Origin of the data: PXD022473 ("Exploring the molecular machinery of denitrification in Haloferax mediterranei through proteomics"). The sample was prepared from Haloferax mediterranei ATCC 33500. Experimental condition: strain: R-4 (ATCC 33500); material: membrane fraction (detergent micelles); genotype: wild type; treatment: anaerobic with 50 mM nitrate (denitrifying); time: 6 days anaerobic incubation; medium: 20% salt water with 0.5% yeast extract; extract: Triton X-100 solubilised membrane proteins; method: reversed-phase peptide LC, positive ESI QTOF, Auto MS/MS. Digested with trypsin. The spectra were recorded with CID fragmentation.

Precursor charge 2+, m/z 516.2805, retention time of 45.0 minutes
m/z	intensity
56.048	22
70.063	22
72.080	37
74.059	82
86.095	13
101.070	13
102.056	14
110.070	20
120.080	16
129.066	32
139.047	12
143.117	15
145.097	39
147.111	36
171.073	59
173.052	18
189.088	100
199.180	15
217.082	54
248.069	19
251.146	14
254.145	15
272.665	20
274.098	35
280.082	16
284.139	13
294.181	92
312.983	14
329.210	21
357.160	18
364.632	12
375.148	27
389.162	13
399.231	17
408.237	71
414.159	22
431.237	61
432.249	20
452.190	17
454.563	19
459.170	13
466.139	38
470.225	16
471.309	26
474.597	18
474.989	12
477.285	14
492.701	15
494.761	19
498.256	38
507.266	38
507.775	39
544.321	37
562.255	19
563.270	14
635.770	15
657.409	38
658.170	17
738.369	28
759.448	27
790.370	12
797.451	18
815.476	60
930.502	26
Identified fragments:
y1 147.111
y2 294.181
y3 431.237
y4 544.321
y4++ 272.665
y5 657.409
y5++ 329.210
y7 815.476
y7++ 408.237
y8 930.502
b2 217.082
b3 274.098
b4 375.148
b7 738.369
y7-H2O 797.451
y7-H2O++ 399.231
b5-H2O 470.225
a1 74.059
a2 189.088
parent-H2O++ 507.266
parent-NH3++ 507.775
Imm-L/I 86.095
Imm-H 110.070
Imm-F 120.080
Proposed sequence: TDGTILHFK
Chance of being right: 99%
Also possible: none
Modifications: none; Precursor mass error: +1.6 ppm; Cleavages seen: 8 of 8; From protein: Large ribosomal subunit protein eL24 (rpl24A, I3R867); Position in protein: 25-33; Species: Haloferax mediterranei; Neutral mass: 1030.546 Da; Residues the ladder does not order: none